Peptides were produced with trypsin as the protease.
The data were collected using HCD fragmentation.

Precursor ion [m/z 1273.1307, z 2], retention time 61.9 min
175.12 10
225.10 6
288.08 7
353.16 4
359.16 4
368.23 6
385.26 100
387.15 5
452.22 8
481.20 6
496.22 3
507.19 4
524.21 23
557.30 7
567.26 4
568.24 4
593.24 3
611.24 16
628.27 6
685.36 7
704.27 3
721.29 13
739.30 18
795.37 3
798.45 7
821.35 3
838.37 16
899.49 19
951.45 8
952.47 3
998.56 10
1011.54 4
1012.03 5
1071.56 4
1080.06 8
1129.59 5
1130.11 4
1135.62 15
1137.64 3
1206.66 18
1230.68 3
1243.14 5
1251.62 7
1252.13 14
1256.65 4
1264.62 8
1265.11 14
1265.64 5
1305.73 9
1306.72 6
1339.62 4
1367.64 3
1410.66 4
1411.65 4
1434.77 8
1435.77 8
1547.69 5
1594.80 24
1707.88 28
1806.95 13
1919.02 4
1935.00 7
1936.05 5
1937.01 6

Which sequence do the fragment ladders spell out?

The neutral mass calculated from the precursor m/z 1273.1307 and charge 2+ is 2544.247 Da.

y series, read from the C-terminus, beginning at water plus a proton (19.018):
y1 175.12: +156.10 = R
y3 385.26: +210.14 = possibly L/I + P
y5 557.30: +172.04 = possibly D + G
y6 685.36: +128.06 = Q
y7 798.45: +113.09 = L/I
y8 899.49: +101.04 = T
y9 998.56: +99.07 = V
y10 1135.62: +137.06 = H
y11 1206.66: +71.04 = A
y12 1305.73: +99.07 = V
y13 1434.77: +129.04 = E
y14 1594.80: +160.03 = C(+57.02)
y15 1707.88: +113.08 = L/I
y16 1806.95: +99.07 = V
y17 1935.00: +128.05 = Q
Gap from the last y ion to MH+: 610.25 = a stretch that the mass alone does not identify

b ions in order from the N-terminus, measured from a proton (1.007):
b? 288.08: +287.07 = a stretch that the mass alone does not identify
b? 387.15: +99.07 = V
b? 524.21: +137.06 = H
b? 611.24: +87.03 = S
b? 739.30: +128.06 = Q
b? 838.37: +99.07 = V
b? 951.45: +113.08 = L/I
b? 1547.69: +596.24 = a stretch that the mass alone does not identify

Putting the steps together: [287.07 Da]VHSQVLC[Carbamidomethyl]EVAHVTLQ[172.04 Da][210.14 Da]R. This is not a full sequence. I and L are not distinguished.

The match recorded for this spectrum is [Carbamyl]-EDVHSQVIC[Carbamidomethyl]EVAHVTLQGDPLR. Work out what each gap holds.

287.07: [Carbamyl]-ED, 287.075 by calculation
172.04: GD, 172.048 by calculation
210.14: PL, 210.137 by calculation
Calculated mass 2544.239 Da; observed 2544.247 Da.

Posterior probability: 99%
Peak assignments:
mz,ion
175.12,y1
385.26,y3
557.30,y5
685.36,y6
798.45,y7
899.49,y8
998.56,y9
1135.62,y10
1206.66,y11
1305.73,y12
1434.77,y13
1594.80,y14
1707.88,y15
1806.95,y16
1935.00,y17
1080.06,y19++
1129.59,y20++
288.08,b2
387.15,b3
524.21,b4
611.24,b5
739.30,b6
838.37,b7
951.45,b8
1547.69,b13
368.23,y3-NH3
593.24,b5-H2O
721.29,b6-H2O
821.35,b7-NH3
359.16,a3
496.22,a4
1264.62,precursor-NH3++
225.10,internal HS
353.16,internal HSQ
452.22,internal VHSQ
1265.11,precursor-NH3++ isotope
1435.77,y13 isotope